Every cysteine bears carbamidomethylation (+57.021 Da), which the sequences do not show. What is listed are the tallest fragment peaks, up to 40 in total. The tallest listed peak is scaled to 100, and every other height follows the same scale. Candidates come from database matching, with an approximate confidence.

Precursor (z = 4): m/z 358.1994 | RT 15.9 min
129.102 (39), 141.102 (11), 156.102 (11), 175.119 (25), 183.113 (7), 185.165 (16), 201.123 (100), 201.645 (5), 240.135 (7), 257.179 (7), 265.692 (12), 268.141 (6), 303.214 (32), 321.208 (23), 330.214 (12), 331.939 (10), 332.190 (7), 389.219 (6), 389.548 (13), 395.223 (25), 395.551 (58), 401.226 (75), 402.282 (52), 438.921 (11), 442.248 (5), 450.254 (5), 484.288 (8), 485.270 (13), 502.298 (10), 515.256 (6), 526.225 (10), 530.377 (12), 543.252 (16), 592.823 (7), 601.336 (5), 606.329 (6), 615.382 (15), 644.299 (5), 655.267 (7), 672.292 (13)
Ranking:
1) DIQREEEKVKR (confidence 99%)
Mass error: +0.0 ppm; Backbone bonds with an ion: 7 of 10; Protein: Charged multivesicular body protein 3 (CHMP3, Q9Y3E7); Protein positions: 36-46; Residues whose order the peaks leave open: Q3-E6
Assigned peaks:
175.12: y1
303.21: y2
402.28: y3
201.65: y3++
530.38: y4
265.69: y4++
330.21: y5++
601.34: y9++
401.23: y9+++
438.92: y10+++
257.18: y4-NH3++
321.21: y5-H2O++
450.25: y7-H2O++
592.82: y9-NH3++
201.12: a2
543.25: internal-QREE

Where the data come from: Organism(s): Homo sapiens. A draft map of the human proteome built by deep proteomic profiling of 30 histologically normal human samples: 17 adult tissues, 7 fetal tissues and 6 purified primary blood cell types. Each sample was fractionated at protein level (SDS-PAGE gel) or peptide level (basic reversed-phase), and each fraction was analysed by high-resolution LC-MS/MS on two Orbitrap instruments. The sample: clinical group: histologically normal; time: fetal; material: gut; extract: basic reversed-phase peptide fractionation; method: basic reversed-phase fractionation, LTQ Orbitrap Elite; fraction: 03. Proteolytic enzyme: trypsin. Spectra were acquired by HCD fragmentation.